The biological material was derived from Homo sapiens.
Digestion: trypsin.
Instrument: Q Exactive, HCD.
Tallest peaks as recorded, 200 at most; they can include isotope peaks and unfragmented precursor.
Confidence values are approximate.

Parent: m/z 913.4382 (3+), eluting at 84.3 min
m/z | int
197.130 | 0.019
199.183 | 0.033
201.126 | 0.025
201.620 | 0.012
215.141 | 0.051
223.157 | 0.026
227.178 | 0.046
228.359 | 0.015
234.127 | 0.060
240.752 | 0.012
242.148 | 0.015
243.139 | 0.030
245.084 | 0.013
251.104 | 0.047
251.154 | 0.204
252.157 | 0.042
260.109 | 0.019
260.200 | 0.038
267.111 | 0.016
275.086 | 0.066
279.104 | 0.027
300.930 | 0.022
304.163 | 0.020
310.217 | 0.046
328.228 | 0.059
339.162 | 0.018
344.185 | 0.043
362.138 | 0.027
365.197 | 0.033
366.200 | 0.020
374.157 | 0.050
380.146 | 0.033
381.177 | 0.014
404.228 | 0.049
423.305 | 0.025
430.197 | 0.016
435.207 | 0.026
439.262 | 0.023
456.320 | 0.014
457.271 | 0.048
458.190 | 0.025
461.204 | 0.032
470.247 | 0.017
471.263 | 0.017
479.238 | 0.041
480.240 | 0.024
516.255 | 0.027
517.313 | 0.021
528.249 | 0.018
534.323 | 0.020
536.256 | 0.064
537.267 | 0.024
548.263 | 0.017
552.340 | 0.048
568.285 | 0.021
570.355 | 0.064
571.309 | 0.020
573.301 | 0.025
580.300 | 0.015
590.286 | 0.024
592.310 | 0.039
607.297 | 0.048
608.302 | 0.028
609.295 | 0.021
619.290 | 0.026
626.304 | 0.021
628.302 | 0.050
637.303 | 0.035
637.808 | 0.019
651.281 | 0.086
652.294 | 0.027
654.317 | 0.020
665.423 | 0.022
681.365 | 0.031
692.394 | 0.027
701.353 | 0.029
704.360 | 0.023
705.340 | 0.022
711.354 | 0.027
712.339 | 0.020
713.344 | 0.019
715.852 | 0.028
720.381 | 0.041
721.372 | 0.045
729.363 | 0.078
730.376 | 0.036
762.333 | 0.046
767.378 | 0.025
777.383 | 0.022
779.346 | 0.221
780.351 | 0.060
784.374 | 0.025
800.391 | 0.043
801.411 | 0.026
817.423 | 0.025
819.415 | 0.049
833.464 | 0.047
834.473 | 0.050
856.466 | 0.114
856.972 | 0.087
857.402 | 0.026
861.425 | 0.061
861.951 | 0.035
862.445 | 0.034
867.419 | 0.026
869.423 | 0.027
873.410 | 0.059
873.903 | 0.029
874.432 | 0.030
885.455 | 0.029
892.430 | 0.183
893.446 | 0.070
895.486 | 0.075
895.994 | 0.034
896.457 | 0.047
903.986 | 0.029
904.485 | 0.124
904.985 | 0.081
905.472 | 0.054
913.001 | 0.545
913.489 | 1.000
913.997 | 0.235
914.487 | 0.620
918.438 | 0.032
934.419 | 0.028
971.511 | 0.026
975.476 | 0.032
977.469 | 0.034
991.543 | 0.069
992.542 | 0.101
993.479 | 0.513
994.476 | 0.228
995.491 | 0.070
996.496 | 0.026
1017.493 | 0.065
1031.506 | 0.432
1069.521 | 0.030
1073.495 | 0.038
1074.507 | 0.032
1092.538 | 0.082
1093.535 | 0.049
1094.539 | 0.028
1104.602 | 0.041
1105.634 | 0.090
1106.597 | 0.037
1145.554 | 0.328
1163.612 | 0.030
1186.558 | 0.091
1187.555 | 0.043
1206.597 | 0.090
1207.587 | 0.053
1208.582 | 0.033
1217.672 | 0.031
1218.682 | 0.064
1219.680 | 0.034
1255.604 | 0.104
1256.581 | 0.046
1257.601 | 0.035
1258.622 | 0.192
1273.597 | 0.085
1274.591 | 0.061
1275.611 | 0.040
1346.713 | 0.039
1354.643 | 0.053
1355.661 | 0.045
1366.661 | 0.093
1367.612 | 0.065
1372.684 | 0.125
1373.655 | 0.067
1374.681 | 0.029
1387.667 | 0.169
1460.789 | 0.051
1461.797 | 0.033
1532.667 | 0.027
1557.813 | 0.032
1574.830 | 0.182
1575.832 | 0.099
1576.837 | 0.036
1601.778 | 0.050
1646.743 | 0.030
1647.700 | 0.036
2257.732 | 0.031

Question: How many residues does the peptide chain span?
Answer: A total of 23 residues.

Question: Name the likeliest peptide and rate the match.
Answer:
1) DYTVLHPSC[Carbamidomethyl]LSVC[Carbamidomethyl]NVTIQDTMER (near certain)

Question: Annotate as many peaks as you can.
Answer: 304.163 (y2); 435.207 (y3); 536.256 (y4); 651.281 (y5); 779.346 (y6); 892.430 (y7); 993.479 (y8); 1092.538 (y9); 1206.597 (y10); 279.104 (b2); 380.146 (b3); 592.310 (b5); 729.363 (b6); 1073.495 (b9); 1186.558 (b10); 1273.597 (b11); 637.303 (b11++); 1372.684 (b12); 1532.667 (b13); 1646.743 (b14); 873.410 (b15++); 874.432 (y7-H2O); 975.476 (y8-H2O); 362.138 (b3-H2O); 461.204 (b4-H2O); 711.354 (b6-H2O); 528.249 (b9-H2O++); 1255.604 (b11-H2O); 628.302 (b11-H2O++); 1354.643 (b12-H2O); 251.104 (a2); 637.808 (b11++ 13C); 780.351 (y6 13C); 994.476 (y8 13C); 1074.507 (b9 13C); 1093.535 (y9 13C); 1094.539 (y9 13C2); 1187.555 (b10 13C); 1274.591 (b11 13C)
Probably mixed in: LHNNQLISELESSVIK [z=2] - 251.154 (b2); 260.200 (y2); 365.197 (b3); 479.238 (b4); 607.297 (b5); 720.381 (b6); 833.464 (b7); 991.543 (y9)